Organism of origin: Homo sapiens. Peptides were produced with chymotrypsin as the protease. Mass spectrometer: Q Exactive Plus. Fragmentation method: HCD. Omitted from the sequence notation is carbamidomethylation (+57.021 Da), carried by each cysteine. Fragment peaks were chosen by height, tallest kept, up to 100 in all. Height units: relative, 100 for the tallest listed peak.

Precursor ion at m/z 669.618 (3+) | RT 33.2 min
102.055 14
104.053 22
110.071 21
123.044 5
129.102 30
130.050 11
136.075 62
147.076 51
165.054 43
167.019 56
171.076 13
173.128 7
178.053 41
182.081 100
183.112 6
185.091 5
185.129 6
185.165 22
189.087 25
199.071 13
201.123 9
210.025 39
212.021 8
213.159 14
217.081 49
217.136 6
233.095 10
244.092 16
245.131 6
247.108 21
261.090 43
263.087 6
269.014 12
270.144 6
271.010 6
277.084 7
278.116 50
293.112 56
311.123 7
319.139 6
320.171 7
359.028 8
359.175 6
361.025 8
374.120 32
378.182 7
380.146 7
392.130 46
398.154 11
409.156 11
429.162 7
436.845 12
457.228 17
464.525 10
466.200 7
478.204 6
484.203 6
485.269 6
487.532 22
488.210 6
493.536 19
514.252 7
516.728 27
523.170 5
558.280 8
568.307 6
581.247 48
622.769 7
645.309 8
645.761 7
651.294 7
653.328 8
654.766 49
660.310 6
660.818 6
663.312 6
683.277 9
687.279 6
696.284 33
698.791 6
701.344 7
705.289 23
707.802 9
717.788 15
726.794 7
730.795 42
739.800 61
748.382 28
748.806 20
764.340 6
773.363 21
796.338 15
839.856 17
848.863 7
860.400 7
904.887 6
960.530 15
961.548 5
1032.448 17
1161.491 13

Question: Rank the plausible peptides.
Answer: RYHTSQSGDEM(ox)TSLSEY - confident, 99%

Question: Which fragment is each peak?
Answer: y1 at 182.081, imm Y at 136.075, b13-H2O 2+ at 739.800, y2-H2O at 293.112, b11 2+ at 654.766, b10 2+ at 581.247, b12-H2O 2+ at 696.284, b9 2+ at 516.728, b12 2+ at 705.289, imm M at 104.053, imm H at 110.071, b6 at 773.363, b13 2+ at 748.806, b15-H2O 2+ at 839.856, b9 at 1032.448, b3 at 457.228, b14-H2O 2+ at 796.338, imm E at 102.055, b10 at 1161.491, y3 at 398.154, b5 at 645.309, b4 at 558.280, b2 at 320.171, b15 2+ at 848.863, b6-H2O 2+ at 378.182, y3-H2O at 380.146, y2 at 311.123, b7 at 860.400, b11-H2O 2+ at 645.761